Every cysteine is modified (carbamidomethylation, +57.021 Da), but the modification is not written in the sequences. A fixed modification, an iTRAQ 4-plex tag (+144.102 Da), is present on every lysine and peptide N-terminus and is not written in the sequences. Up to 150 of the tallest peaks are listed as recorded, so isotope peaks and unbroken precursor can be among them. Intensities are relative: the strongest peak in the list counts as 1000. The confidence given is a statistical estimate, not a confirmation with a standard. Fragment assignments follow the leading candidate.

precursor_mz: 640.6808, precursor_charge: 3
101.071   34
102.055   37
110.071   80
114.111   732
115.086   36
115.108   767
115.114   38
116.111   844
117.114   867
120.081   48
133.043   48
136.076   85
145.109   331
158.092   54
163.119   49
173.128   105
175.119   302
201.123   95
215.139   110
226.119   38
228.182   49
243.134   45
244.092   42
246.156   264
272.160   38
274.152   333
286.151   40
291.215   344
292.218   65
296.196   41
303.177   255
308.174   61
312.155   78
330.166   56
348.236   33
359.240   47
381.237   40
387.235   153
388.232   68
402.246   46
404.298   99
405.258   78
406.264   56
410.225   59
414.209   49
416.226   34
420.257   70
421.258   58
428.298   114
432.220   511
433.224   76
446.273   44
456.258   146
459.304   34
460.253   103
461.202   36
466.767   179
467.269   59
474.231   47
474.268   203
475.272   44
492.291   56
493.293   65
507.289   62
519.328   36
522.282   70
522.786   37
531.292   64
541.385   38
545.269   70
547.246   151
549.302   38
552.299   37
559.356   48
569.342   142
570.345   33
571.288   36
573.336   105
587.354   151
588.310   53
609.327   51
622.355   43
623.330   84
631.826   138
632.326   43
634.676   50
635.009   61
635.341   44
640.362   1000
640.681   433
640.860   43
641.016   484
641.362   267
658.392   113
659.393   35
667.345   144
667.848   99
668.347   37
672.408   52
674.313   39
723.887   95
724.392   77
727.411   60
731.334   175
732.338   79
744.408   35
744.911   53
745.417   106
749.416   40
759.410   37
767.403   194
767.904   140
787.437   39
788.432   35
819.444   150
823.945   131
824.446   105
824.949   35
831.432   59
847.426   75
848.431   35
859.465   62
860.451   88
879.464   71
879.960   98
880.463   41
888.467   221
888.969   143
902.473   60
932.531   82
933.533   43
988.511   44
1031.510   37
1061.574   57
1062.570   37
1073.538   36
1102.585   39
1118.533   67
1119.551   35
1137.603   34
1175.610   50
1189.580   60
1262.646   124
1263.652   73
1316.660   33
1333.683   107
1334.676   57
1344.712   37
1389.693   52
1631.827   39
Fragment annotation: reporter = 117.114; reporter = 116.111; reporter = 115.108; reporter = 114.111; y4 = 432.220; parent^3 isotope = 641.016; parent^3 = 640.681; b1 = 274.152; intact tag = 145.109; y1 = 175.119; y2 = 246.156; y3 = 303.177; b3 = 474.268; y13^2 = 767.403; y7^2 = 466.767; b2 = 387.235; b4 = 587.354; y5 = 547.246; y6 = 819.444; b3-H2O = 456.258; y11^2 = 667.345; b4-H2O = 569.342; y13^2 isotope = 767.904; y10^2 = 631.826; y14^2 = 823.945; y10 = 1262.646; b5 = 658.392; int(EL-CO) = 215.139; y11 = 1333.683; b6 = 745.417; int(LS-CO) = 173.128; y14^2 isotope = 824.446; y11^2 isotope = 667.848; int(LS) = 201.123; y12^2 = 723.887; y7 = 932.531; y12^2 isotope = 724.392; y4 isotope = 433.224; y10 isotope = 1263.652; y8-H2O^2 = 522.282; int(KD) = 388.232; y8^2 = 531.292; b7 = 859.465; parent-H2O^3 isotope = 635.009; b6-H2O = 727.411; y6^2 = 410.225; y7^2 isotope = 467.269; y8 = 1061.574; y11 isotope = 1334.676; y1-NH3 = 158.092; y9^2 = 588.310; b11^2 = 744.911; parent-H2O^3 = 634.676; y9 = 1175.610; y4-H2O = 414.209; a4 = 559.356; a2 = 359.240; int(EL) = 243.134; b8 = 988.511; b3 isotope = 475.272; parent-H2O^3 2nd isotope = 635.341; a3 = 446.273; y10^2 isotope = 632.326; y7 isotope = 933.533; int(NE) = 244.092; y3-NH3 = 286.151; reporter = 115.114; int(SLA) = 272.160; y8 isotope = 1062.570; y8-H2O^2 isotope = 522.786; y11^2 2nd isotope = 668.347; immonium E = 102.055; y14^2 2nd isotope = 824.949; b5 isotope = 659.393; y11-NH3 = 1316.660; b4-H2O isotope = 570.345
Possible peptides:
#1 ELSLASNELKDEGAR (prob. 99%)
Chemical formula: C75[13C]6H138N22[15N]2O29
Theoretical neutral mass: 1919.0204 Da
Precursor mass error: +0.1 ppm
Intensity explained: 66%
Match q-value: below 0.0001
Protein match: Ribonuclease inhibitor (Rnh1, Q91VI7)
Taxon: Mus musculus
Order taken from the database: none

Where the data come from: Organism(s): Mus musculus. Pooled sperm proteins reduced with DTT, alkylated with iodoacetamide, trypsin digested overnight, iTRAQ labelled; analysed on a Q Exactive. Conditions of this sample: material: sperm; itraq mix: Cmtm4 knockout and wild type. Enzyme: trypsin. Note that the instrument was Q Exactive.